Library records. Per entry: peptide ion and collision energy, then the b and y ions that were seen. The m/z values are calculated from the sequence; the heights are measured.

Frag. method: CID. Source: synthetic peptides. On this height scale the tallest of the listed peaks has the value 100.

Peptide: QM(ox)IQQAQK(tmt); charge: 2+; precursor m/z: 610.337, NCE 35
276.10 6 b2
376.28 90 y1
389.19 14 b3
416.25 18 y5^2
472.79 21 y6^2
504.33 100 y2
517.24 13 b4
546.31 15 y7^2
575.37 87 y3
645.30 9 b5
703.43 63 y4
716.34 15 b6
831.49 20 y5
844.40 12 b7
944.57 22 y6

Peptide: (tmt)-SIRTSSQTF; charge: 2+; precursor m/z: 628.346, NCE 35
267.13 22 y2
317.20 11 b1
344.22 5 b4^2
387.74 11 b5^2
395.19 5 y3
413.71 14 y7^2
430.29 14 b2
431.25 19 b6^2
482.22 8 y4
495.28 49 b7^2
545.81 100 b8^2
569.26 16 y5
586.39 14 b3
670.30 19 y6
687.44 3 b4
774.47 3 b5
826.41 16 y7
861.50 8 b6
939.49 11 y8
989.56 22 b7
1090.61 5 b8

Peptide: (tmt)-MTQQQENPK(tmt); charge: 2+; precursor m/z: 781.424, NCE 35
361.21 11 b1
376.28 34 y1
462.26 9 b2
473.33 97 y2
587.37 24 y3
590.32 29 b3
716.41 27 y4
718.38 51 b4
844.47 14 y5
846.43 23 b5
972.53 30 y6
975.48 41 b6
1089.52 100 b7
1100.59 14 y7
1186.57 9 b8
1201.64 29 y8

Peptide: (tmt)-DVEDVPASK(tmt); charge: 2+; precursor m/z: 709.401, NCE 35
345.20 15 b1
376.28 6 y1
444.27 7 b2
463.31 10 y2
534.34 4 y3
573.31 13 b3
631.40 81 y4
688.34 100 b4
730.47 58 y5
787.40 39 b5
845.49 11 y6
884.46 1 b6
955.49 3 b7
974.54 9 y7
1042.53 2 b8
1073.60 7 y8

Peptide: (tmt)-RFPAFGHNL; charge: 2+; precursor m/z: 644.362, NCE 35
383.20 3 y3
386.27 5 b1
424.75 1 b5^2
440.23 2 y4
453.26 1 b6^2
521.79 24 b7^2
533.34 4 b2
578.81 100 b8^2
701.43 4 b4
755.38 6 y7
848.50 6 b5
902.45 3 y8
905.52 7 b6
1042.58 3 b7

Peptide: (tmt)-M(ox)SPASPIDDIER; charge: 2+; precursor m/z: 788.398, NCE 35
304.16 4 y2
377.21 13 b1
417.25 54 y3
464.24 16 b2
508.26 2 y9^2
532.27 100 y4
632.33 6 b4
647.30 4 y5
719.36 19 b5
760.38 2 y6
857.44 19 y7
929.50 5 b7
944.47 8 y8
1015.51 5 y9
1044.52 63 b8
1112.56 36 y10
1159.55 42 b9
1199.59 28 y11
1272.63 5 b10
1401.68 17 b11

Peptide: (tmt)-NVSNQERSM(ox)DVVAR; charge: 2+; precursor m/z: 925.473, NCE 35
344.21 2 b1
345.22 2 y3
443.28 4 b2
444.29 100 y4
530.31 2 b3
559.32 5 y5
644.36 5 b4
703.83 5 b10^2
753.87 4 y13^2
772.42 5 b5
793.39 5 y7
802.90 5 b12^2
838.42 5 b13^2
901.46 30 b6
949.49 5 y8
1057.56 5 b7
1144.59 2 b8
1291.63 2 b9
1406.65 52 b10
1407.66 25 y12
1675.83 7 b13

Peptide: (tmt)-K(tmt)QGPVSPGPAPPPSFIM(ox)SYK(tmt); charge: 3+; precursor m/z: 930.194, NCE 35
376.28 4 y1
387.21 2 y4^2
435.28 2 b4^2
484.82 11 b5^2
528.33 20 b6^2
539.34 3 y2
576.86 1 b7^2
587.43 6 b1
605.37 19 b8^2
609.33 9 y8^2
626.37 16 y3
653.90 5 b9^2
657.85 13 y9^2
689.42 84 b10^2
706.38 100 y10^2
715.49 9 b2
737.94 26 b11^2
741.90 2 y11^2
772.51 5 b3
773.41 8 y4
786.47 8 b12^2
790.42 4 y12^2
867.46 63 y14^2
869.56 1 b4
878.51 3 b14^2
886.49 5 y5
910.98 5 y15^2
952.05 2 b15^2
968.63 15 b5
1009.04 7 y17^2
1033.56 3 y6
1037.55 13 y18^2
1055.66 49 b6
1082.11 3 b17^2
1120.59 2 y7
1125.62 1 b18^2
1207.15 2 b19^2
1209.74 10 b8
1217.64 10 y8
1314.70 20 y9
1377.83 78 b10
1411.75 39 y10
1474.88 1 b11
1482.79 2 y11
1579.84 3 y12
1636.86 1 y13
1733.91 3 y14